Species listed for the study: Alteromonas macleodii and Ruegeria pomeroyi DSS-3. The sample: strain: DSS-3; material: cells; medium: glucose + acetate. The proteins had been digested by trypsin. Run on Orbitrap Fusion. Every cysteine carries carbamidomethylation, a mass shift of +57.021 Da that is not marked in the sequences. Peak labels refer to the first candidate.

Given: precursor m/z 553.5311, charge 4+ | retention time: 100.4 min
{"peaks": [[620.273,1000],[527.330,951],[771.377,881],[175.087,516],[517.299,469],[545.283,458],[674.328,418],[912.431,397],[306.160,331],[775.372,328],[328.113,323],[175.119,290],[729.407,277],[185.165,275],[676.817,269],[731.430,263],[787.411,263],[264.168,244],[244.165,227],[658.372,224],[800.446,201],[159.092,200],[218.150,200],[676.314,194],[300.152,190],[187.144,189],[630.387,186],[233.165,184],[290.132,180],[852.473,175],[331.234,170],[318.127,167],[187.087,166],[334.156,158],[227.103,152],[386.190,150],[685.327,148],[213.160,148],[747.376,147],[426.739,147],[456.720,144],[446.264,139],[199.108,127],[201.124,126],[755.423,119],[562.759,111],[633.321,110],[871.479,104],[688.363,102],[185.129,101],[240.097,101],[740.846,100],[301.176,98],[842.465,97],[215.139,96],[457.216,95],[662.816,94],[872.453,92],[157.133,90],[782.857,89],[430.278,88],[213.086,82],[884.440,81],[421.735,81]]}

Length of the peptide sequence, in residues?
The peptide has 20 residues.

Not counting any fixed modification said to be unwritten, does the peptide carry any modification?
Negative.

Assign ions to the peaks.
- 218.150: y2
- 331.234: y3
- 446.264: y4
- 517.299: y5
- 630.387: y6
- 731.430: y7
- 676.314: b6
- 775.372: b7
- 912.431: b8
- 456.720: b8++
- 562.759: b10++
- 620.273: b11++
- 676.817: b12++
- 740.846: b13++
- 201.124: y2-NH3
- 842.465: y8-NH3
- 421.735: y8-NH3++
- 782.857: b14-NH3++
- 747.376: a7
- 884.440: a8
- 328.113: int(PDD)

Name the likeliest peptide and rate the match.
1. RFDEAGVHPDDLQTLADLAK, probability 99%